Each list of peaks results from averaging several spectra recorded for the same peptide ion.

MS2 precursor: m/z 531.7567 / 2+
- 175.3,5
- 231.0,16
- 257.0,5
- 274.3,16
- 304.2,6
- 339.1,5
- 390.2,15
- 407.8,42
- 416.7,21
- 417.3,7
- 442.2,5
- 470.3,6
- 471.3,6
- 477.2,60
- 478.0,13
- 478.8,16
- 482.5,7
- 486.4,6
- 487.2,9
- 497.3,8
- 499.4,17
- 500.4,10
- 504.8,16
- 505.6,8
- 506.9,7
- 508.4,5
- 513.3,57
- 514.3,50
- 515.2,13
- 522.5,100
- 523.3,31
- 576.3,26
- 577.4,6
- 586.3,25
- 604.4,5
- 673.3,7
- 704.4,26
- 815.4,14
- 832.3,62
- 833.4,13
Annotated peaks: 231.0 (b2); 390.2 (y3); 407.8 (y7-H2O++); 416.7 (y7++); 470.3 (b4-NH3); 477.2 (y4); 487.2 (b4); 522.5 (parent-H2O++); 576.3 (y5); 577.4 (y5 isotope); 586.3 (b5); 673.3 (b6); 704.4 (y6); 815.4 (y7-NH3); 832.3 (y7); 833.4 (y7 isotope)
Match: TEQQVSNEK 0.99
Modified residues: none; Formula: C42H71N13O19; Share of listed intensity explained: 58%; Backbone bonds with an ion: 5 of 8; Source protein: Ribosome biogenesis protein enp2 homolog (enp2, O74879); Location: 569-577; Species: Schizosaccharomyces pombe; Order not fixed by the main ion series: T1-E2, N7-K9

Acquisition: The sample originates from Schizosaccharomyces pombe. The fragmentation method was CID. Low-resolution MS/MS; allow 0.5 m/z on fragment masses.